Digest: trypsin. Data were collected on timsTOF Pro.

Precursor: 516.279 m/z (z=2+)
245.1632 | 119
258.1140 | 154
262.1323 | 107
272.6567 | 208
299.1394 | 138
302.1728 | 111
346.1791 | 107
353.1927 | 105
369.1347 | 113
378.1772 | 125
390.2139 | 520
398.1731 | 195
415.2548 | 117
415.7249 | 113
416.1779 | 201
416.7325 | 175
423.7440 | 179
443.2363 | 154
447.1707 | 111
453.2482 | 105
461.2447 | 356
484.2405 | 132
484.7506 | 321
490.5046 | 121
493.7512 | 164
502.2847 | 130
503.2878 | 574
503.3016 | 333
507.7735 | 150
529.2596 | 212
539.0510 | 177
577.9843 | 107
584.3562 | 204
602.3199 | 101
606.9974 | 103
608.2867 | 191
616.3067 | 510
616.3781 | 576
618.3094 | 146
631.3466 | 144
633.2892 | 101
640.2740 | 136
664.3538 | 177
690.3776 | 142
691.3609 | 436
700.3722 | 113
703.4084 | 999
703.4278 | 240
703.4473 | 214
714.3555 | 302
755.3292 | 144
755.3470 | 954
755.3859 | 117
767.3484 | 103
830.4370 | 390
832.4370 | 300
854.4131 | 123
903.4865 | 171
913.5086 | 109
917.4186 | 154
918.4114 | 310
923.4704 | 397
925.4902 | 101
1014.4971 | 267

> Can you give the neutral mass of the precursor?
It comes to 1030.543 Da, via (m/z − 1.00728) × 2.

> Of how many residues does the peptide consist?
10 residues.

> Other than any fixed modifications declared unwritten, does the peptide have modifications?
None.

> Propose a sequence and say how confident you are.
AGAESILTNR
Reliability: very high

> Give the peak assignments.
- 390.2139: y3
- 503.2878: y4
- 616.3781: y5
- 703.4084: y6
- 832.4370: y7
- 416.7325: y7^2
- 903.4865: y8
- 416.1779: b5
- 529.2596: b6
- 443.2363: y8-18^2
- 398.1731: b5-18
- 415.2548: internal SILT

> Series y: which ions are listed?
y3, y4, y5, y6, y7 and y8.

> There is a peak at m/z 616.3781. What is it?
m/z 616.3781, ion y5, the last 5 residues (ILTNR), charge 1+.

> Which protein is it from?
Proto-oncogene vav (VAV1, Q08DN7), residues 678 to 687.